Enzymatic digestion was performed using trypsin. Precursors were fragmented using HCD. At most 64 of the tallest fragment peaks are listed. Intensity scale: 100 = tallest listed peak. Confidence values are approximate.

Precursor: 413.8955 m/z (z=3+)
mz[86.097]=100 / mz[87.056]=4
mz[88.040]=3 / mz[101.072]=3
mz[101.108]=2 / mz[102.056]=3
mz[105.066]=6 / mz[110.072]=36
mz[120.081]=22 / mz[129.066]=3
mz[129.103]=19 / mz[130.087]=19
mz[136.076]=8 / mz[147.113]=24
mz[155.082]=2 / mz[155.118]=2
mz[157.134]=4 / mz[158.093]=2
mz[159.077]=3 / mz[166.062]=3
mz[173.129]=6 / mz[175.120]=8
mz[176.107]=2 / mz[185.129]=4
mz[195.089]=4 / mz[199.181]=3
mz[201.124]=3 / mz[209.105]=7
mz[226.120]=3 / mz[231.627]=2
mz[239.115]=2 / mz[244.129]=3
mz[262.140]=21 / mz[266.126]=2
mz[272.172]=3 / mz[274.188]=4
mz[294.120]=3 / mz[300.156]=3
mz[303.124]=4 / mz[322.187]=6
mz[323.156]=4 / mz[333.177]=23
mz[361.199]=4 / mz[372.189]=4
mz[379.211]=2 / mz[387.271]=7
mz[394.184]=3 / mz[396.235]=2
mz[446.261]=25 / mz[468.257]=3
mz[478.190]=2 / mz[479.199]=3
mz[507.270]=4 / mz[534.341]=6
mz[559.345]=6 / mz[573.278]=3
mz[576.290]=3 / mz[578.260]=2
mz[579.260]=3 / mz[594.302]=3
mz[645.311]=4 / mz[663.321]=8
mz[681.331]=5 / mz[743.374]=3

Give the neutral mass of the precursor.
1238.665 Da, the result of (m/z minus 1.00728) times 3.

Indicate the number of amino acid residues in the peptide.
12 residues long.

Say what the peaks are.
147.113,y(1)
262.140,y(2)
333.177,y(3)
446.261,y(4)
559.345,y(5)
185.129,b(2)
322.187,b(3)
379.211,b(4)
507.270,b(5)
594.302,b(6)
681.331,b(7)
129.103,y(1)-H2O
130.087,y(1)-NH3
244.129,y(2)-H2O
361.199,b(4)-H2O
576.290,b(6)-H2O
663.321,b(7)-H2O
157.134,a(2)
173.129,int(SI-CO)
195.089,int(HG)
201.124,int(SI)
209.105,int(AH)
266.126,int(AHG)
300.156,int(LAD)
394.184,int(AHGQ)
86.097,immonium L/I
88.040,immonium D
101.072,immonium Q
101.108,immonium K
110.072,immonium H

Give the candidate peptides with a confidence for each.
IAHGQSSILADK
Certainty: very strong, 99%
Other contenders: none in contention